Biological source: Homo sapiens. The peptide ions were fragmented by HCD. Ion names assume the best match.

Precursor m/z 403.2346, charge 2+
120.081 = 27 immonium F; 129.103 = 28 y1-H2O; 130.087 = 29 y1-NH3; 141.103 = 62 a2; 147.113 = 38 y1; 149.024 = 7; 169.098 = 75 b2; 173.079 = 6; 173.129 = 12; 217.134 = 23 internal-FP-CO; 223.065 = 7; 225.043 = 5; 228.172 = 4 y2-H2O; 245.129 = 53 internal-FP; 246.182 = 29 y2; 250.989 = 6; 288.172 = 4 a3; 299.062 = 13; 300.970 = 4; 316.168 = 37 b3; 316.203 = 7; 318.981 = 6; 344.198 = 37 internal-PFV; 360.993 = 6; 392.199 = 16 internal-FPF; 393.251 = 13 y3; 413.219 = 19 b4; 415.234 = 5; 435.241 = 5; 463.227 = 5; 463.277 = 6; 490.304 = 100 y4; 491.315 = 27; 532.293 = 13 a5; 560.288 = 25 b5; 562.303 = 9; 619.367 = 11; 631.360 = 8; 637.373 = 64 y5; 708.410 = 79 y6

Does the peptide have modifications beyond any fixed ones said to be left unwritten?
No reportable modification.

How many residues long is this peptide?
The peptide is 7 residues long.

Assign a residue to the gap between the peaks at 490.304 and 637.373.
Subtraction gives 147.069, which matches the residue mass of phenylalanine (F) (147.068).

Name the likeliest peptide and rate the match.
  PAFPFVK	99%